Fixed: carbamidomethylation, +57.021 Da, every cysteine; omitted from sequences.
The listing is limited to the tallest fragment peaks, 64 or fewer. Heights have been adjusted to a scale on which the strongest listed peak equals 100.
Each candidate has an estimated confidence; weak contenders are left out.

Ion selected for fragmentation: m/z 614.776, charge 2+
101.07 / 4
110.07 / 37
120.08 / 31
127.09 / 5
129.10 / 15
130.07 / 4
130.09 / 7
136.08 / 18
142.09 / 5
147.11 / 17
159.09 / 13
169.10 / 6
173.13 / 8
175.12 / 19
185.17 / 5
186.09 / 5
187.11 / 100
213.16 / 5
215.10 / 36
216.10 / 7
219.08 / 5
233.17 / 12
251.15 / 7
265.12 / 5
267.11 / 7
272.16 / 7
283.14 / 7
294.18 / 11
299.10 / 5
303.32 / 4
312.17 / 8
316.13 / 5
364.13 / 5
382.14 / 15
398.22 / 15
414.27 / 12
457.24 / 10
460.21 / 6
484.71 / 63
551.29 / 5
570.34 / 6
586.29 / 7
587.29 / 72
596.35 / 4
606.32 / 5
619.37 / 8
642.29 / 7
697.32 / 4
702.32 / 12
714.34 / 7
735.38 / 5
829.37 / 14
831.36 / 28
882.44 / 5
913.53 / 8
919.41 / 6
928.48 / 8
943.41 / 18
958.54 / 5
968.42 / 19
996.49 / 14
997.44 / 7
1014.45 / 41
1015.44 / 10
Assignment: DVANDQEYFK
How sure: 0.99
Alternative assignments: none in contention
Modifications: none | Order not shown by the fragments: D1-V2
Annotation:
immonium Q: 101.07
immonium F: 120.08
y(1)-H2O: 129.10
y(1)-NH3: 130.09
immonium Y: 136.08
y(1): 147.11
a(2): 187.11
b(2): 215.10
y(2): 294.18
y(3): 457.24
y(4): 586.29
y(5)-NH3: 697.32
y(5): 714.34
y(6): 829.37
y(7): 943.41
y(8): 1014.45

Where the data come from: Enzymatic digestion was performed using trypsin. Precursor fragmentation: HCD.